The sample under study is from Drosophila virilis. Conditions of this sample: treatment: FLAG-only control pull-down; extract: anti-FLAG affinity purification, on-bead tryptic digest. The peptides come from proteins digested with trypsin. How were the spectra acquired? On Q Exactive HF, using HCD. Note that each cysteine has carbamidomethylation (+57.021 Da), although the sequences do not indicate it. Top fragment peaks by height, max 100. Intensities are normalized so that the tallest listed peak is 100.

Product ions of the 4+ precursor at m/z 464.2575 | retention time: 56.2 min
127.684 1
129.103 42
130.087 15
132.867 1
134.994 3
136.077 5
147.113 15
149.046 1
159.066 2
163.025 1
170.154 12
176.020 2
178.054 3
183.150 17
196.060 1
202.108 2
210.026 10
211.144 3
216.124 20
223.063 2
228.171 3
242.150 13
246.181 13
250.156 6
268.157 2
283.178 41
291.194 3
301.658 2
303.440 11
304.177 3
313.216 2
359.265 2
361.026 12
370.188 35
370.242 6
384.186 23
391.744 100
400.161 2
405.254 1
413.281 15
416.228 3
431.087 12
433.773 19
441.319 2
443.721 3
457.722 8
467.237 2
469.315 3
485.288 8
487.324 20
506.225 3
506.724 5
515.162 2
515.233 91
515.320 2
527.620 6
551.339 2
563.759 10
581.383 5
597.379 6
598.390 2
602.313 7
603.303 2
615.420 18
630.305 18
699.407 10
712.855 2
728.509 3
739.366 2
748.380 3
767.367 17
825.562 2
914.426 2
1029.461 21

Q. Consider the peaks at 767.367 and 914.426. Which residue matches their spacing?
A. A gap of 147.059 fits phenylalanine (F), residue mass 147.068.

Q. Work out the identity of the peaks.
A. 147.113 is y1 | 246.181 is y2 | 359.265 is y3 | 487.324 is y5 | 615.420 is y6 | 728.509 is y7 | 825.562 is y8 | 413.281 is y8²⁺ | 304.177 is b2 | 467.237 is b3 | 630.305 is b4 | 767.367 is b5 | 384.186 is b5²⁺ | 914.426 is b6 | 457.722 is b6²⁺ | 1029.461 is b7 | 515.233 is b7²⁺ | 563.759 is b8²⁺ | 712.855 is b11²⁺ | 748.380 is b12²⁺ | 129.103 is y1-H2O | 130.087 is y1-NH3 | 228.171 is y2-H2O | 598.390 is y6-NH3 | 506.225 is b7-H2O²⁺ | 506.724 is b7-NH3²⁺ | 739.366 is b12-H2O²⁺ | 602.313 is a4 | 183.150 is int. PI-CO | 211.144 is int. PI | 242.150 is int. GAI | 370.242 is int. IKGA | 400.161 is int. HFD | 136.077 is imm Y

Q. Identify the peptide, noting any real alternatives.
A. FRYYHFDPIKGAIVK
Confidence: high

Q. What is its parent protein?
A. Serine/arginine repetitive matrix protein 2 (Dvir\GJ13409, B4LBE3), residues 1640 to 1654.

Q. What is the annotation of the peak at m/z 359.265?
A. The identity of the m/z 359.265 peak is y3: the last 3 residues (IVK), charge 1+.

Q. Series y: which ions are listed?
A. y1, y2, y3, y5, y6, y7 and y8.